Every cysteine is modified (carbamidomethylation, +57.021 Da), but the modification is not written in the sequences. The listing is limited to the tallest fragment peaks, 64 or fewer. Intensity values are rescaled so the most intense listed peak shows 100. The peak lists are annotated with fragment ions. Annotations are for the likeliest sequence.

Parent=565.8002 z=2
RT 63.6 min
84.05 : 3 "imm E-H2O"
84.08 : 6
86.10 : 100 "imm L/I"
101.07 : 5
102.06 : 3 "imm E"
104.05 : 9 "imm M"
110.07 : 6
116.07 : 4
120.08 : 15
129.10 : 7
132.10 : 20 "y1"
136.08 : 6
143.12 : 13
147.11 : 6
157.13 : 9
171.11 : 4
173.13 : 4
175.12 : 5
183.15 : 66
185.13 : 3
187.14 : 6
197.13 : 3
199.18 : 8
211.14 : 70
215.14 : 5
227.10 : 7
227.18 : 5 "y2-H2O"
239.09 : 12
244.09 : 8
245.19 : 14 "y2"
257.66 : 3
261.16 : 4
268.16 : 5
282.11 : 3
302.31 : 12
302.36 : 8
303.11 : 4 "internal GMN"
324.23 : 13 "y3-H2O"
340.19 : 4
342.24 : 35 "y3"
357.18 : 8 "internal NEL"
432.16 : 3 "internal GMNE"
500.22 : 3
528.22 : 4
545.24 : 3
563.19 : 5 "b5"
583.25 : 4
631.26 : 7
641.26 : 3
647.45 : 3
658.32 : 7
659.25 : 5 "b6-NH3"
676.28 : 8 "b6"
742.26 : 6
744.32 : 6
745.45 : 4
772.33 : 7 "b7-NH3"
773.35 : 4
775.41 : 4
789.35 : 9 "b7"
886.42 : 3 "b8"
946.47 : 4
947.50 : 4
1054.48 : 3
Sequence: MGMNELLPLL
Conf.: 0.99
Theoretical neutral mass: 1129.5875 Da
Precursor mass error: -1.5 ppm
Bond coverage: 5 of 9
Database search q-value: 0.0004

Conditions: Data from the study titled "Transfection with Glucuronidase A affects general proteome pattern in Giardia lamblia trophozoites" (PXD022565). Taxonomy: Giardia duodenalis assemblage B. Sample conditions: strain: WBC6; material: trophozoites; genotype: wild type (untransfected); medium: modified TYI-S-33. The digesting enzyme was trypsin. Acquisition details: instrument Q Exactive HF, fragmentation HCD.